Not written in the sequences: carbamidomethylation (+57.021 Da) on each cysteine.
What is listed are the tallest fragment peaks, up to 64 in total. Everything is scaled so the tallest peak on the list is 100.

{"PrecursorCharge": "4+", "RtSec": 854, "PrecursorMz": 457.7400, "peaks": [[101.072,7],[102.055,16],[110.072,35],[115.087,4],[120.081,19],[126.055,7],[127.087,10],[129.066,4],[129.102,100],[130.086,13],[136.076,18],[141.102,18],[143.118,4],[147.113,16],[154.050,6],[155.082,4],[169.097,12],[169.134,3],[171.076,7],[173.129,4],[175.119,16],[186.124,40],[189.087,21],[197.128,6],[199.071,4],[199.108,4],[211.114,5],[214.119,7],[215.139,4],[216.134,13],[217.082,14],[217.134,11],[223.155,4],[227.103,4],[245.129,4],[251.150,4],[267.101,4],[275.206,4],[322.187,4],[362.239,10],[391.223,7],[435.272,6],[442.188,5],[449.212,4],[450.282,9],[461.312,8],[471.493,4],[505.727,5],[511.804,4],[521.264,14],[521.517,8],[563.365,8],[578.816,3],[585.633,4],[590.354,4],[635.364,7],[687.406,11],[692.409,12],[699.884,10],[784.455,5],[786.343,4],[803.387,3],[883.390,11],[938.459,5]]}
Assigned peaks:
ion	m/z
immonium E	102.055
y1-H2O+	129.102
y1-NH3+	130.086
y1+	147.113
a2+	186.124
b2+	214.119
y2+	275.206
y3+	362.239
y4+	461.312
y10++	578.816
y5+	590.354
y11++	635.364
y6+	687.406
y12++	699.884
y7+	784.455
Ranking:
1. NVSEELDRTPPEVSKK (confidence 0.99)
Modified residues: none | Formula: C77H130N22O29 | Calculated monoisotopic mass: 1826.9374 Da | Cleavages seen: 11 of 15 | Protein match: Splicing factor 3B subunit 3 (SF3B3, Q15393) | Position in protein: 1192-1207 | Species: Homo sapiens | Neutral mass: 1826.931 Da | Order taken from the database: N1-V2, S3-E4, D7-T9

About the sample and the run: Taxonomy: Homo sapiens. Protease for the digest: trypsin. Fragmentation was done with HCD.